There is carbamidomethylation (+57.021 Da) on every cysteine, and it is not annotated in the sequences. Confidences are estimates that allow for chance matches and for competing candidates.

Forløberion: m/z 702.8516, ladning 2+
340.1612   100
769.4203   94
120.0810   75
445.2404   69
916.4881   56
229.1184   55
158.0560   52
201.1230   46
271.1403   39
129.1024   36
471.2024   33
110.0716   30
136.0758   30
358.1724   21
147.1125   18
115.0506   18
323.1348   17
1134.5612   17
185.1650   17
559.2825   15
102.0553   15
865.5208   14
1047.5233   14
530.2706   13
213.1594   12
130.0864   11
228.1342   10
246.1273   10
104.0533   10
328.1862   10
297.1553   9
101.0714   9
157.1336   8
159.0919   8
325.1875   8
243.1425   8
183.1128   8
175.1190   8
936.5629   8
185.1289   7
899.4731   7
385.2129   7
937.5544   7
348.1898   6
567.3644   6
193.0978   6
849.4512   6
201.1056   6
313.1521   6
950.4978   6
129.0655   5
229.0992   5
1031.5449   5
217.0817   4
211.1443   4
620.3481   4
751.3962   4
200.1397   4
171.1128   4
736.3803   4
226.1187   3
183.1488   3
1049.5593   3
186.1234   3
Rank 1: [Carbamyl]-NLSMFPLNPGGSK
Estimated confidence: 90%
PTMs: carbamylation on the N-terminus
Calculated mass: 1403.6867 Da
Precursor mass error: +1.4 ppm
Intensity explained: 68%
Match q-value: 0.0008
Protein: Arginine kinase 1 (NEMVEDRAFT_v1g79604, A7RER2)
Location: 154-166
Observed mass: 1403.689 Da
Ion assignments: b3-H2O at 340.1612; y8 at 769.4203; imm(F) at 120.0810; y5 at 445.2404; y9 at 916.4881; b1 at 158.0560; internal LS at 201.1230; b2 at 271.1403; y1-H2O at 129.1024; b4-H2O at 471.2024; b3 at 358.1724; y1 at 147.1125; internal GG at 115.0506; y11 at 1134.5612; y6 at 559.2825; y10 at 1047.5233; y1-NH3 at 130.0864; internal LN at 228.1342; imm(M) at 104.0533; internal PLN at 325.1875; a2 at 243.1425; internal LS-H2O at 183.1128; y8++ at 385.2129; y4 at 348.1898; internal PL at 211.1443; internal LN-CO at 200.1397; internal PL-CO at 183.1488

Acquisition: The sample analysed here came from Nematostella vectensis. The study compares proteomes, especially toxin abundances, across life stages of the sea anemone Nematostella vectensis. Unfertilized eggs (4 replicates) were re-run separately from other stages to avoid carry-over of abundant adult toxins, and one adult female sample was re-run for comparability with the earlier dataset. Proteins were digested with trypsin. Data were collected on Q Exactive. Peaks come from MaxQuant's processed lists, in which most multiply charged fragments are given as 1+.